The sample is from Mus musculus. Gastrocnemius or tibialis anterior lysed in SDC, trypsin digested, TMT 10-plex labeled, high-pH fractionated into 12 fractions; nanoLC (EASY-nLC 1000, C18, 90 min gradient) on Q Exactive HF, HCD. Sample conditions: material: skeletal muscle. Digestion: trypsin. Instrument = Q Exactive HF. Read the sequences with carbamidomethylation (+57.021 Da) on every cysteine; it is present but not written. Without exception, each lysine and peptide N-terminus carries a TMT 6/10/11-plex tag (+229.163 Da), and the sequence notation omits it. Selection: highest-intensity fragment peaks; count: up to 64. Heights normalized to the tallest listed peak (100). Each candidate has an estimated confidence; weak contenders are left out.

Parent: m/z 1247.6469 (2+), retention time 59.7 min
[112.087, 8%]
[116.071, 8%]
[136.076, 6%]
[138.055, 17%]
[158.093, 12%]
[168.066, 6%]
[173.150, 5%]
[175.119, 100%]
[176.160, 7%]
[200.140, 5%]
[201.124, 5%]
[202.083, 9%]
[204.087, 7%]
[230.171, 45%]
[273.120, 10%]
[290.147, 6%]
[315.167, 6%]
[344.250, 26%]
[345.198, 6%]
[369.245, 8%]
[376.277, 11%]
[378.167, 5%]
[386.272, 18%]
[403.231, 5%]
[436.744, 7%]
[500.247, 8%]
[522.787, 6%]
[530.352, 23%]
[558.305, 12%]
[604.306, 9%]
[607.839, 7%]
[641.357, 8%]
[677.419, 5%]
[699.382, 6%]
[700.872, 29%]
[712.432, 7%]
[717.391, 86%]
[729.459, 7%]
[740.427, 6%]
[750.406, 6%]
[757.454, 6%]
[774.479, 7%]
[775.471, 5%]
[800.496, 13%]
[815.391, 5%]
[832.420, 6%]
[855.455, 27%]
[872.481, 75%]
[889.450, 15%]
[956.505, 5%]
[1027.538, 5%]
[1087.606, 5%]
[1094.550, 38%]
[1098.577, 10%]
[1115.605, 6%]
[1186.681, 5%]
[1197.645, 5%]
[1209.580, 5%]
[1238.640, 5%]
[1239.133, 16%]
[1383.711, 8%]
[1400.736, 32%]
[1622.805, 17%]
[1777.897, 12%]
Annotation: [(175.119, "y1"), (717.391, "y6"), (872.481, "b7"), (230.171, "cleaved tag"), (1094.550, "y9"), (1400.736, "b13"), (700.872, "b13++"), (855.455, "b7-NH3"), (386.272, "b1"), (1622.805, "y15"), (1239.133, "precursor-NH3++"), (889.450, "b16++"), (158.093, "y1-NH3"), (1777.897, "b16"), (273.120, "y2-NH3"), (1098.577, "b10-NH3"), (604.306, "y5"), (202.083, "internal-SN"), (1383.711, "b13-NH3"), (641.357, "b5-NH3"), (500.247, "y4-NH3"), (112.087, "immonium R-NH3"), (729.459, "a6"), (607.839, "b11++"), (1115.605, "b10"), (750.406, "b14++"), (832.420, "y7"), (136.076, "immonium Y"), (740.427, "b6-NH3"), (699.382, "y6-H2O"), (315.167, "internal-ISN"), (290.147, "y2"), (757.454, "b6"), (403.231, "y3"), (1238.640, "precursor-H2O++"), (1197.645, "b11-NH3"), (956.505, "b8-NH3"), (201.124, "internal-IS"), (1087.606, "a10"), (378.167, "internal-DVY"), (1209.580, "y10"), (1027.538, "b9-NH3"), (815.391, "y7-NH3")]
Interpretation: RGTGGVDTAAVADVYDISNIDR
Confidence: 0.99
Molecular formula: C102[13C]4H173N30[15N]O38; Theoretical neutral mass: 2493.2662 Da; Intensity explained: 79%; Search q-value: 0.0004; From protein: Creatine kinase S-type, mitochondrial (Ckmt2, Q6P8J7); Location: 354-375; Organism: Mus musculus